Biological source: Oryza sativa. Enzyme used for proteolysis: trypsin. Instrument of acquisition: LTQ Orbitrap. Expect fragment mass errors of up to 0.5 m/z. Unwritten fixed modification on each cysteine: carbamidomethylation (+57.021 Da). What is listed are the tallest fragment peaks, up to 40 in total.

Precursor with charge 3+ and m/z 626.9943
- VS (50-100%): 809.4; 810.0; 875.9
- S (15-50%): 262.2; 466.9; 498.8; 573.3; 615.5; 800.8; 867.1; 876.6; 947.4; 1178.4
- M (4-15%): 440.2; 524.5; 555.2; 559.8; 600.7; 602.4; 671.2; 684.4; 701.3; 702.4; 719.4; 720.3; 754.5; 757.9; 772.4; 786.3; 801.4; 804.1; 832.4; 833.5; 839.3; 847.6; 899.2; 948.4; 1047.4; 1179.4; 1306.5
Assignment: KGSVTFVIDCAKPVDDK (99%)
Modified residues: only the fixed ones
Elemental formula: C82H135N21O27S
Monoisotopic mass: 1877.9557 Da
Matched intensity: 62%
Backbone bonds with an ion: 12 of 16
Residues whose order the peaks leave open: T5-V7, P13-D15
Ion assignments:
y2+: 262.2
y8++: 466.9
y9++: 524.5
y5-H2O+: 555.2
y5+: 573.3
b6-H2O+: 602.4
y6-NH3+: 684.4
b7+: 719.4
b7+ isotope: 720.3
y13++: 754.5
y7+: 772.4
b15-H2O++ or b15-NH3++: 800.8
y14++: 804.1
b15++: 809.4
b8+: 832.4
b8+ isotope: 833.5
y15++: 847.6
b16++: 867.1
y16++: 875.9
b9+: 947.4
b9+ isotope: 948.4
y9+: 1047.4
b11+: 1178.4
b11+ isotope: 1179.4
b12+: 1306.5